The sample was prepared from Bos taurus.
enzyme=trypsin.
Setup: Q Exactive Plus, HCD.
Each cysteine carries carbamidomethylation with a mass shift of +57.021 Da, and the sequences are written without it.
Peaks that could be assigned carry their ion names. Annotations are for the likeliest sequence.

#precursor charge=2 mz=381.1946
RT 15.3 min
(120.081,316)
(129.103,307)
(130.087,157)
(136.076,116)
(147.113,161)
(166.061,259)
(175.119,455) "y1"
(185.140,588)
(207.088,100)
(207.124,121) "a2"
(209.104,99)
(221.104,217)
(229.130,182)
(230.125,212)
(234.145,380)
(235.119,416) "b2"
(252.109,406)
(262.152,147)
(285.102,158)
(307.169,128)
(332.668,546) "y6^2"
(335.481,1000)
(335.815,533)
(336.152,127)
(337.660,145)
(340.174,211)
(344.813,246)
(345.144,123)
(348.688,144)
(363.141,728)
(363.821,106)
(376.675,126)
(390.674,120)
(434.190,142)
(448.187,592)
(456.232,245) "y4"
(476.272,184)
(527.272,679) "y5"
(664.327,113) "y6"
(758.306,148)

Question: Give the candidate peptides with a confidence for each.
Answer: PHAGSHR 95%

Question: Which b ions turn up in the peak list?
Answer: b2.

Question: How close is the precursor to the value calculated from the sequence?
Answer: The deviation from the calculated m/z of 381.1937 is +2.3 ppm.

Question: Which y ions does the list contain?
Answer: y1, y4, y5 and y6.

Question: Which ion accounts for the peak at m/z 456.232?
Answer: Identity of m/z 456.232: y4 - the last 4 residues (GSHR), charge 1+.